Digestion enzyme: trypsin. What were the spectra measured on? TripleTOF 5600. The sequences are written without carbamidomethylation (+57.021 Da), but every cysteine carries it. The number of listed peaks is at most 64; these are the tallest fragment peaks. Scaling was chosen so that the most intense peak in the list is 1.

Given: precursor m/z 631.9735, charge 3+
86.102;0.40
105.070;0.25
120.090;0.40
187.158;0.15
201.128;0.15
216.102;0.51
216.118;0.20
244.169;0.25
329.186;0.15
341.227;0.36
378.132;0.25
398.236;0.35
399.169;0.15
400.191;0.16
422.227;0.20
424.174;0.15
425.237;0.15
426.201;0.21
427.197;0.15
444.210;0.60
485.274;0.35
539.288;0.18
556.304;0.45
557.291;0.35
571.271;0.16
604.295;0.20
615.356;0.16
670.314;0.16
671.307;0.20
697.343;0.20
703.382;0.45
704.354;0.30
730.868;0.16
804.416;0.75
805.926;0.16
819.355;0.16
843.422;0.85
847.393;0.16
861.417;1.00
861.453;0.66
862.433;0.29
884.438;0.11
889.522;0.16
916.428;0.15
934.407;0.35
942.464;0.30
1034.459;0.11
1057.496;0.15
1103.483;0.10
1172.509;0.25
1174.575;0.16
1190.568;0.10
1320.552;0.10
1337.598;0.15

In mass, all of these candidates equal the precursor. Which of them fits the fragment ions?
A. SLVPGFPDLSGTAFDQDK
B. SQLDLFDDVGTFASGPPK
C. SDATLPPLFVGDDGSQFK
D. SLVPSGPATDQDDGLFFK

Answer: B
Matched b and y ions stand at 1 for A, 14 for B, 0 for C and 1 for D.

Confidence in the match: 0.99
Fragment matches: 843.422 -> y9-H2O | 804.416 -> y8 | 861.453 -> y9 | 444.210 -> b4 | 216.102 -> b2 | 556.304 -> y6 | 703.382 -> y7 | 398.236 -> y4 | 934.407 -> b8 | 557.291 -> b5 | 485.274 -> y5 | 704.354 -> b6 | 244.169 -> y2 | 378.132 -> int FDD | 426.201 -> b4-H2O | 422.227 -> y9-H2O++ | 539.288 -> b5-H2O | 329.186 -> b3 | 1190.568 -> y12